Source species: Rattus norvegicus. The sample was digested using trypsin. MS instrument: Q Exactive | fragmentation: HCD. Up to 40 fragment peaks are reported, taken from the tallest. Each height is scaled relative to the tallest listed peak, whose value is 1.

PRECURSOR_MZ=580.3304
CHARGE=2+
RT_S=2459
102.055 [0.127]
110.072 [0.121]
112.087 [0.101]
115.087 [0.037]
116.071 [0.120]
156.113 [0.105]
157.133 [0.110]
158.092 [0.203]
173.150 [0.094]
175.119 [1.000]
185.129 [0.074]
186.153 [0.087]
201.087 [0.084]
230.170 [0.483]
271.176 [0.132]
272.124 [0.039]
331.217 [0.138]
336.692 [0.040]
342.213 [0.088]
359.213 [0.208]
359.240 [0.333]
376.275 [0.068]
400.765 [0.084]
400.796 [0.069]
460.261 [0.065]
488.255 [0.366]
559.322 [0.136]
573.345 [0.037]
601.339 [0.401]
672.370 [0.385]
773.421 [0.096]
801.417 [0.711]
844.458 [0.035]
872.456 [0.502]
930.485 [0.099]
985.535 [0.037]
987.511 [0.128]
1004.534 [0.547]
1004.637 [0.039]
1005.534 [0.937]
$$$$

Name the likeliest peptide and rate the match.
(tmt)-EELAEALR, firm

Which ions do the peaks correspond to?
immonium E	102.06
immonium R-NH3	112.09
internal LA-CO	157.13
y1-NH3+	158.09
y1+	175.12
internal LA	185.13
internal AE	201.09
tag ion	230.17
y2-NH3+	271.18
internal AEA	272.12
a1+	331.22
y3-NH3+	342.21
b1+	359.21
y3+	359.24
a2+	460.26
b2+	488.26
y5+	559.32
a3+	573.35
b3+	601.34
b4+	672.37
a5+	773.42
b5+	801.42
a6+	844.46
b6+	872.46
b7+	985.54

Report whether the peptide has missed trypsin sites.
No site was missed.

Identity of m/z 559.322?
For m/z 559.322, the assignment is y5+: the last 5 residues (AEALR), charge 1+.